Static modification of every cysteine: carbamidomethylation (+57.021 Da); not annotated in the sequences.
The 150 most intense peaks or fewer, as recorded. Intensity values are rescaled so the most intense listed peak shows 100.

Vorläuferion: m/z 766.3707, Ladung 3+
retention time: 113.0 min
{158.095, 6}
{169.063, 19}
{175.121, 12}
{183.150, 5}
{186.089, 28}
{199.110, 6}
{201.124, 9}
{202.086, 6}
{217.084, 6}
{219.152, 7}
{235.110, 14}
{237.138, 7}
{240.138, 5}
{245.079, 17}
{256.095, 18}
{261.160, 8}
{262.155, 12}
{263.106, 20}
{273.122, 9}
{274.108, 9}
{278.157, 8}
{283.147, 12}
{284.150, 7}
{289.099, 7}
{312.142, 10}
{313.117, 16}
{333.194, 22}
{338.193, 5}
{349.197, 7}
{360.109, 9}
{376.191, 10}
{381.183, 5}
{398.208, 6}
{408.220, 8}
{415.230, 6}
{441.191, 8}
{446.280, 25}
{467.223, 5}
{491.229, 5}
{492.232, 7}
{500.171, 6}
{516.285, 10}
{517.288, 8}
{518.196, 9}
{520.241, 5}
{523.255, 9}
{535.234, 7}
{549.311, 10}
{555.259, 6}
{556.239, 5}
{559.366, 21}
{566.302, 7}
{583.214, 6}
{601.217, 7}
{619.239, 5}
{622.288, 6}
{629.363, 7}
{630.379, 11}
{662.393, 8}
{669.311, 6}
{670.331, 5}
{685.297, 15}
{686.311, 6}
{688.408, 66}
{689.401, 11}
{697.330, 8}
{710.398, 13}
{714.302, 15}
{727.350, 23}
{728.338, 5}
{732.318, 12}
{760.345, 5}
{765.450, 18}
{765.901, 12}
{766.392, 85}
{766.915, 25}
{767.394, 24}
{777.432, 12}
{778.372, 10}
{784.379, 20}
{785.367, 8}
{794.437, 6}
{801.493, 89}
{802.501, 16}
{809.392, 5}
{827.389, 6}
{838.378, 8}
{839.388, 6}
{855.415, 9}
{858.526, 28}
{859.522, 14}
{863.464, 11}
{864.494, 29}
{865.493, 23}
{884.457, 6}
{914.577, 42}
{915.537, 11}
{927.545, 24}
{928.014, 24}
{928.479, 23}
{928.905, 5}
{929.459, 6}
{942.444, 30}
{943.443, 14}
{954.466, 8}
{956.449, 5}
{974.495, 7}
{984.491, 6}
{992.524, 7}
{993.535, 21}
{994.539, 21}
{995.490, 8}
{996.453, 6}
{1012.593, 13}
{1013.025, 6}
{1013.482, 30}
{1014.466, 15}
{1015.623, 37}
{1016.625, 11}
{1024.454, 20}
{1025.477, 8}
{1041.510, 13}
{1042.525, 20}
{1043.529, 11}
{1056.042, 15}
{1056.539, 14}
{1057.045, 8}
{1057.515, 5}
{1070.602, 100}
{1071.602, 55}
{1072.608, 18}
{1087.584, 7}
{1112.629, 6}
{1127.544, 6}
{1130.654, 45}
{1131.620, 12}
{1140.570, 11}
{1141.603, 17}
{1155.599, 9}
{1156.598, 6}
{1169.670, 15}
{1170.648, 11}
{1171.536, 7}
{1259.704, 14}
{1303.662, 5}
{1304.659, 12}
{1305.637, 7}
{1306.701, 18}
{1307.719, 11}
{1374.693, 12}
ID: FVCQSSSIDFLASQGFDFNK
Confidence: 90%
Molecular formula: C103H149N25O33S | Matched intensity: 10% | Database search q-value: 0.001 | Protein's organism: Homo sapiens | Precursor neutral mass: 2296.090 Da | Order not fixed by the main ion series: F1-Q4, S5-D9, D17-F18, N19-K20
Matched peaks:
m/z 1013.482: y9
m/z 942.444: y8
m/z 727.350: y6
m/z 1024.454: b9
m/z 943.443: y8 isotope
m/z 523.255: y4
m/z 855.415: y7
m/z 838.378: y7-NH3
m/z 995.490: y9-H2O
m/z 261.160: y2
m/z 535.234: b4
m/z 1171.536: b10
m/z 219.152: a2
m/z 996.453: y9-NH3
m/z 839.388: y7-NH3 isotope
m/z 686.311: y12-NH3++
m/z 670.331: y5

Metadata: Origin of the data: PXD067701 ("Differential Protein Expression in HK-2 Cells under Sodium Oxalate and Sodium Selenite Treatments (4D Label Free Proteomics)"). Sample origin: Homo sapiens. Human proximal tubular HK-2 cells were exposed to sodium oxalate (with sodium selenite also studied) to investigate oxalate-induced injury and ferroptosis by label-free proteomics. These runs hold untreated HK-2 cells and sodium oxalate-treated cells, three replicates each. Sample details: strain: HK-2; material: cells. Enzyme used for proteolysis: trypsin. The peptide ions were fragmented by HCD; the mass spectrometer was Q Exactive.